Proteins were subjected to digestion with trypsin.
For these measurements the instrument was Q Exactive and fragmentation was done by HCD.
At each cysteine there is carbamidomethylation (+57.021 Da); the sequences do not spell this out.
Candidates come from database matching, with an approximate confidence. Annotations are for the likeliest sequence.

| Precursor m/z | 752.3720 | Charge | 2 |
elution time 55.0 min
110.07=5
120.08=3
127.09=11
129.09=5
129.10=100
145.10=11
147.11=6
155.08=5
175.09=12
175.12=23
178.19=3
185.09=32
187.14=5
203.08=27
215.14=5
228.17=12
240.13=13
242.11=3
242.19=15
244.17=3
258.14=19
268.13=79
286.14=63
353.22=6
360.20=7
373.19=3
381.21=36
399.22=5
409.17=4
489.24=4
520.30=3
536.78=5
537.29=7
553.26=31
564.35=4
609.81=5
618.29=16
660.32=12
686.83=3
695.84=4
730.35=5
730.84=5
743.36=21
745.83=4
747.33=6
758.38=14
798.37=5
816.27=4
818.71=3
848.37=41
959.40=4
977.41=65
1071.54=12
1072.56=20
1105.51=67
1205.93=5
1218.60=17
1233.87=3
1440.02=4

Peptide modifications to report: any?
Yes (acetylation on the N-terminus).

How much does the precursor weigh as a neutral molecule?
1502.729 Da. Working: subtract the proton mass 1.00728 from the m/z, then multiply by 2.

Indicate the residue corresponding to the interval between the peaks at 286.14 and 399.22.
The difference is 113.08, which corresponds to leucine or isoleucine (L/I), residue mass 113.08.

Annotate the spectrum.
175.12 y1; 360.20 y3; 489.24 y4; 618.29 y5; 747.33 y6; 848.37 y7; 977.41 y8; 1105.51 y9; 553.26 y9^2; 1218.60 y10; 609.81 y10^2; 660.32 y11^2; 695.84 y12^2; 185.09 b2; 286.14 b3; 399.22 b4; 959.40 y8-H2O; 686.83 y12-H2O^2; 268.13 b3-H2O; 381.21 b4-H2O; 258.14 a3; 743.36 prec-H2O^2; 187.14 TI-CO internal; 215.14 TI internal; 242.19 IK internal

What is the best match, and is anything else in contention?
[Acetyl]-AATIKETEEENAR [fairly confident]